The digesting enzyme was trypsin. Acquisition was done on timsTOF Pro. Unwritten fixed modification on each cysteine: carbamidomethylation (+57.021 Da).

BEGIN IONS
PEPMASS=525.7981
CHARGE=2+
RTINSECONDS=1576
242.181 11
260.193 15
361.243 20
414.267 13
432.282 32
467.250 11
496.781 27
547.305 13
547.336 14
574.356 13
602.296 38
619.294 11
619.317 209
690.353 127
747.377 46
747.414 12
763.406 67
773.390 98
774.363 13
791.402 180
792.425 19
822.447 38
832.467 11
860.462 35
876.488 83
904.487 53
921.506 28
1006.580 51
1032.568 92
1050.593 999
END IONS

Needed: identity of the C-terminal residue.
That is lysine (K).

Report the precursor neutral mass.
Using (m/z − 1.00728) × 2, the mass is 1049.582 Da.

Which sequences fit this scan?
{"RLFSDATLK": "99%"}

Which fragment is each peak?
- y2, 260.193
- y3, 361.243
- y4, 432.282
- y5, 547.305
- b5, 619.317
- b6, 690.353
- b7, 791.402
- b8, 904.487
- y4-H2O, 414.267
- y8-H2O, 876.488
- b5-NH3, 602.296
- b7-H2O, 773.390
- a7, 763.406
- p, 1050.593

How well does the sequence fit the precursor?
Error -5.0 ppm vs. calculated m/z 525.8007.